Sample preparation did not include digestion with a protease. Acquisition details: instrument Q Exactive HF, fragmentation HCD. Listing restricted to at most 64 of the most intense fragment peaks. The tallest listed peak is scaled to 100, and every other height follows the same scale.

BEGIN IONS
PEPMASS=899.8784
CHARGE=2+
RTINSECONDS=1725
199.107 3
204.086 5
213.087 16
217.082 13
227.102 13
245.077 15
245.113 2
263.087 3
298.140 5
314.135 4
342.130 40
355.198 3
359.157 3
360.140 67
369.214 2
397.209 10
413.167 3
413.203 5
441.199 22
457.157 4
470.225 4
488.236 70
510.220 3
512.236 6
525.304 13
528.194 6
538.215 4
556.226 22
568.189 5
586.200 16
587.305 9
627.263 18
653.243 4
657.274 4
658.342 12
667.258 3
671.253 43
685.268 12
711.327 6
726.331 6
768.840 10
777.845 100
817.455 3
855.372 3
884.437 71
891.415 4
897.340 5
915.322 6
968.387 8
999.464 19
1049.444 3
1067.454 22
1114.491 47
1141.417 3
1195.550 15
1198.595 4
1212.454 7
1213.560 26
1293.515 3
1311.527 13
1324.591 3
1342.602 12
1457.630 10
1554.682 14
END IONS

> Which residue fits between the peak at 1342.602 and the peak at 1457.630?
Observed 115.028, residue mass 115.027, matched to aspartate (D).

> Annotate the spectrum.
y2 +ED at 263.087 | y3 +P at 360.140 | y4 +K at 488.236 | y5 +V at 587.305 | y6 +A at 658.342 | y8 +PE at 884.437 | y9 +D at 999.464 | y10 +D at 1114.491 | y11 +V at 1213.560 | y12 +E at 1342.602 | y13 +D at 1457.630 | y14 +P at 1554.682 | y14²⁺ at 777.845 | b2 +DE at 245.077 | b3 +P at 342.130 | b4 +D at 457.157 | b5 +E at 586.200 | b6 +V at 685.268 | b8 +DD at 915.322 | b10 +PE at 1141.417 | b11 +A at 1212.454 | b12 +V at 1311.527 | b14²⁺ +KP at 768.840 | y4-H2O at 470.225 | y11-H2O at 1195.550 | y12-H2O at 1324.591 | b5-H2O at 568.189 | b6-H2O at 667.258 | b12-H2O at 1293.515 | a2 at 217.082 | a3 at 314.135 | a6 at 657.274 | internal EP-CO at 199.107 | internal PD at 213.087 | internal EP at 227.102 | internal PEA at 298.140 | internal KPE at 355.198 | internal PEAV at 397.209 | internal DPEA at 413.167 | internal PDEV at 441.199 | internal PEAVK at 525.304 | internal PDEVD at 556.226 | internal PDEVDD at 671.253

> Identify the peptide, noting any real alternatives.
DEPDEVDDPEAVKPED
Confidence: almost certain, 99%

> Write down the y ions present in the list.
y2, y3, y4, y5, y6, y8, y9, y10, y11, y12, y13 and y14.

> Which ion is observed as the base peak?
The annotation at m/z 777.845 is y14²⁺, which stands for the last 14 residues (PDEVDDPEAVKPED), charge 2+.

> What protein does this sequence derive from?
Calnexin (LOC112279926, A0A2K1KUN5), residues 274 to 289; it is shared, with other genes numbering 1.